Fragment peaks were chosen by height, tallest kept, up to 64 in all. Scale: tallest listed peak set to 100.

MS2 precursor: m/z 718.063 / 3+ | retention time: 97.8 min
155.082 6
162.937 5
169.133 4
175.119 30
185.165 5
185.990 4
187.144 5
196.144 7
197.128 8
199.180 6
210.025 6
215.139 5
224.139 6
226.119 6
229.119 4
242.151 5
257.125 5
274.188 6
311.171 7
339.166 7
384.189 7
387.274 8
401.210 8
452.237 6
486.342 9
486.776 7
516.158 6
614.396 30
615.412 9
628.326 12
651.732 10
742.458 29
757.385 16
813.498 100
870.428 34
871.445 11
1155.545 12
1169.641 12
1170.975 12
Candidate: AAEKVENQIADAVAQGAVIVR - 0.99
Modifications: none | Chemical formula: C92H158N28O31 | Monoisotopic mass: 2151.1648 Da | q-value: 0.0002 | Measured neutral mass: 2151.167 Da | Order taken from the database: A1-E6, N7-Q8, A10-V13, G16-A17
Fragment assignments:
175.119 → y1
229.119 → internal VE
242.151 → internal QI
257.125 → internal AQG
274.188 → y2
387.274 → y3
486.342 → y4
614.396 → y6
628.326 → b6
742.458 → y7
813.498 → y8
870.428 → b8
1169.641 → y12

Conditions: The sample: organism: Carassius carassius. The peptides come from proteins digested with trypsin. The mass spectrometer was Q Exactive.